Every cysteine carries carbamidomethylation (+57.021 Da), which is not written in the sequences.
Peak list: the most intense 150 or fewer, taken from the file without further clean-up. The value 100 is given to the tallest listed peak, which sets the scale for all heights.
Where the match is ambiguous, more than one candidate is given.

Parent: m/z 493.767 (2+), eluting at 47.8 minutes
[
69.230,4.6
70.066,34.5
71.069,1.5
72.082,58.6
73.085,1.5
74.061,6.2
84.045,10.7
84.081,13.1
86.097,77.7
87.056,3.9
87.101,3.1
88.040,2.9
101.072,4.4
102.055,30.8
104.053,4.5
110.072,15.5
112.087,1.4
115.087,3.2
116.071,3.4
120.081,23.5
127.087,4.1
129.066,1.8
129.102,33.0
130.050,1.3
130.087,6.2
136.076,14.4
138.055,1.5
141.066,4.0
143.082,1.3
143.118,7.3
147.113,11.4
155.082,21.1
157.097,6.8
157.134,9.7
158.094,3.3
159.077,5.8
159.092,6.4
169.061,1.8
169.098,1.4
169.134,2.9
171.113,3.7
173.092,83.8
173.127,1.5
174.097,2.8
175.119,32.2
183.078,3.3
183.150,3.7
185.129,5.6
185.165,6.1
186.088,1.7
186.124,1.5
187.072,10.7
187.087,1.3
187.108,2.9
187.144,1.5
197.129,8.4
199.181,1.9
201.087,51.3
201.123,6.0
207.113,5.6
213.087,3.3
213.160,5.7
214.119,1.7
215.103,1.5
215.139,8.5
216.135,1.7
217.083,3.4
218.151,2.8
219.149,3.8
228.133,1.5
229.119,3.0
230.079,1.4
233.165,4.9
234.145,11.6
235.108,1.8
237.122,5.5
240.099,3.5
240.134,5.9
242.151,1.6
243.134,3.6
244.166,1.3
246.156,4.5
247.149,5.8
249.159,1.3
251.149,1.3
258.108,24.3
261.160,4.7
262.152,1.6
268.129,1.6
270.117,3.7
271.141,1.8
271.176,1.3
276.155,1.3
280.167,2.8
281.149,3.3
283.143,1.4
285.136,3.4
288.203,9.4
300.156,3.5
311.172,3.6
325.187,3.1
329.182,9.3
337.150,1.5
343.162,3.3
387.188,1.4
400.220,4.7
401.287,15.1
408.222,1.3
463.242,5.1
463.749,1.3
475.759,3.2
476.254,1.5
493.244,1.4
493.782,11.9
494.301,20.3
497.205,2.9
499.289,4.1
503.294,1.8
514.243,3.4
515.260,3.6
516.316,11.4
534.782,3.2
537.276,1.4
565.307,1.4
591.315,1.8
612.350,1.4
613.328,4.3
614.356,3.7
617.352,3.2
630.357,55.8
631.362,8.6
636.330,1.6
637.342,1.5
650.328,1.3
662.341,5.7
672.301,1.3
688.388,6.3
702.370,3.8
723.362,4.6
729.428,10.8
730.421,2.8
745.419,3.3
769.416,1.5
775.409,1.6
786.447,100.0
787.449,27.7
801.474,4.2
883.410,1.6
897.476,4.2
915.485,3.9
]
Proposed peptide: AEGVNDLIR
Confidence: almost certain
Mods: none
Molecular formula: C41H71N13O15
Theoretical neutral mass: 985.5193 Da
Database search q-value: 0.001
Peak labels: 72.082 imm. V, 73.085 imm. V+i, 84.045 imm. E-H2O, 86.097 imm. L/I, 87.056 imm. N, 87.101 imm. L/I+i, 88.040 imm. D, 102.055 imm. E, 112.087 imm. R-NH3, 129.102 GV-CO internal, 157.097 GV internal, 158.094 y1-NH3, 159.077 EG-CO internal, 169.061 EG-H2O internal, 173.092 a2, 174.097 a2+i, 175.119 y1, 183.078 b2-H2O, 186.124 VN-CO internal, 187.072 EG internal, 201.087 b2, 201.123 DL-CO internal, 214.119 VN internal, 229.119 DL internal, 230.079 ND internal, 240.099 b3-H2O, 258.108 b3, 271.141 GVN internal, 271.176 y2-NH3, 288.203 y2, 343.162 NDL internal, 401.287 y3, 499.289 y4-NH3, 516.316 y4, 612.350 y5-H2O, 613.328 y5-NH3, 630.357 y5, 631.362 y5+i, 729.428 y6, 769.416 y7-NH3, 786.447 y7, 787.449 y7+i, 897.476 y8-H2O, 915.485 y8

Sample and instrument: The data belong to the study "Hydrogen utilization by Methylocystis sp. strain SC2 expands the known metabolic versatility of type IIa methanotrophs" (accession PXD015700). Species: Methylocystis hydrogenophila. The sample: strain: SC2; material: cells. Enzyme used for proteolysis: trypsin. Instrument = Q Exactive.